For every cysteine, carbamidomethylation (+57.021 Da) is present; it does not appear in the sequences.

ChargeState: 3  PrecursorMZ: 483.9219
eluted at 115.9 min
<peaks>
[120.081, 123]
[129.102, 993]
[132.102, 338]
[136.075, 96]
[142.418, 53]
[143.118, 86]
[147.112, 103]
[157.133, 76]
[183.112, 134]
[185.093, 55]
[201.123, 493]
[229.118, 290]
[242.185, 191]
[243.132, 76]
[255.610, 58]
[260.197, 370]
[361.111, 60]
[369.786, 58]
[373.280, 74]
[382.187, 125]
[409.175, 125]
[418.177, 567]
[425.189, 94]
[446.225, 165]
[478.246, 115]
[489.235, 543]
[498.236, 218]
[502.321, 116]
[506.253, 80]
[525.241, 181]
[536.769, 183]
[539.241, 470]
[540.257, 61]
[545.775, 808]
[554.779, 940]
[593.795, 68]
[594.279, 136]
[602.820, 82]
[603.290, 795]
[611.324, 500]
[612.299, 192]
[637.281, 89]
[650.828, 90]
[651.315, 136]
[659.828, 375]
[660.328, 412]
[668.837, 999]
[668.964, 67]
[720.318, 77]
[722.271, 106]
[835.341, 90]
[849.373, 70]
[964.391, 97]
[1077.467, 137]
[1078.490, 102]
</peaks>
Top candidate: LDLPSGVDIEIKL plus a calcium ion in place of two protons (+37.947 Da), site not determined
Est. probability: 90%
Protein match: Small ribosomal subunit protein uS10 (rpsJ, A0ABM5M3P4); Residues: 90-102; Measured neutral mass: 1448.744 Da
Labelled peaks:
132.102: y1
260.197: y2
373.280: y3
502.321: y4
506.253: y9 2+
554.779: y10 2+
611.324: y11 2+
668.837: y12 2+
446.225: y12 3+
229.118: b2
835.341: b8
1077.467: b10
659.828: b12 2+
242.185: y2-H2O
545.775: y10-H2O 2+
602.820: y11-NH3 2+
660.328: y12-NH3 2+
650.828: b12-H2O 2+
651.315: b12-NH3 2+
201.123: a2
478.246: prec-NH3 3+
185.093: int(PS)
243.132: int(IE)

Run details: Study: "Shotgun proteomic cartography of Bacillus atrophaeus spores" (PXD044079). In terms of species, the sample is from Bacillus atrophaeus ATCC 9372. Sample conditions: strain: ATCC 9372; material: spores; extract: SDS-PAGE single band, trypsin digest. Enzyme: trypsin. The data come from Q Exactive HF.